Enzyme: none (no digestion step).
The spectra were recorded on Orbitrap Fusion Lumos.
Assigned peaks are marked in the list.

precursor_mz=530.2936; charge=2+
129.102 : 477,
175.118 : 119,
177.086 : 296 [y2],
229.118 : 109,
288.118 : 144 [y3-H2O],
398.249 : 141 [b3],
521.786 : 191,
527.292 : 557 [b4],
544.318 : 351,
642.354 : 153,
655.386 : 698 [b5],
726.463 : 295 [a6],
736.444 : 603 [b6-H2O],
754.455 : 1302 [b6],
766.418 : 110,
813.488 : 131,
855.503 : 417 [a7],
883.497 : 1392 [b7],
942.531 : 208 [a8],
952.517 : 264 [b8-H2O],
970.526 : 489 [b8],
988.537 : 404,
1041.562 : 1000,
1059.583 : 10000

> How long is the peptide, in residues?
Peptide length = 9 residues.

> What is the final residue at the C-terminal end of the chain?
Alanine (A)

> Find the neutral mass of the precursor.
The value is 1058.573 Da, the product of (m/z − 1.00728) and 2.

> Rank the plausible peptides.
RLQEKVESA 0.99

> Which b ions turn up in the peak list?
b3, b4, b5, b6, b7 and b8.

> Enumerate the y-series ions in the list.
y2.